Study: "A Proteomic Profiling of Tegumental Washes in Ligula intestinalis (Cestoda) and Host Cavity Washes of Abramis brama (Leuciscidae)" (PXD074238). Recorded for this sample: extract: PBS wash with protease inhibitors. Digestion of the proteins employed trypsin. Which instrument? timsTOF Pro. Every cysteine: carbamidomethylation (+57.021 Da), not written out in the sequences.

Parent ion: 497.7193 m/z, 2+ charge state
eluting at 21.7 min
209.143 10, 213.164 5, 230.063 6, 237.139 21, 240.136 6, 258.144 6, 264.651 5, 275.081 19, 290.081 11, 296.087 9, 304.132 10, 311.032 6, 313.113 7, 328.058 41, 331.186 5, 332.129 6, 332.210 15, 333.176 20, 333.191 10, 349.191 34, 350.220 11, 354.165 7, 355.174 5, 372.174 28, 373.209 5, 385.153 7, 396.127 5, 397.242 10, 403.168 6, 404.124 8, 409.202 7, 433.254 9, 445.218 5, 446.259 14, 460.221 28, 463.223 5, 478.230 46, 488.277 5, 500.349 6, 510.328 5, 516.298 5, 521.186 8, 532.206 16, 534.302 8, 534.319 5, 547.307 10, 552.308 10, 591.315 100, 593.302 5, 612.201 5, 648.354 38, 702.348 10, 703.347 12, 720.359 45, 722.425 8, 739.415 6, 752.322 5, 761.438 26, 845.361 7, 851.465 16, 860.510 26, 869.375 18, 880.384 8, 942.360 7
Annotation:
mz,ion
349.191,y3 +MAK
478.230,y4 +E
591.315,y5 +L
720.359,y6 +E
880.384,y7 +C
275.081,b2 +NC
404.124,b3 +E
460.221,y4-H2O
702.348,y6-H2O
332.129,int(EMA)
354.165,int(ELE-H2O)
372.174,int(ELE)
532.206,int(CELE)
Assignment: NCELEMAK (prob. 0.50); else NCEIEMAK (prob. 0.50)
Mass alone cannot separate the I and L versions.
Precursor neutral mass: 993.424 Da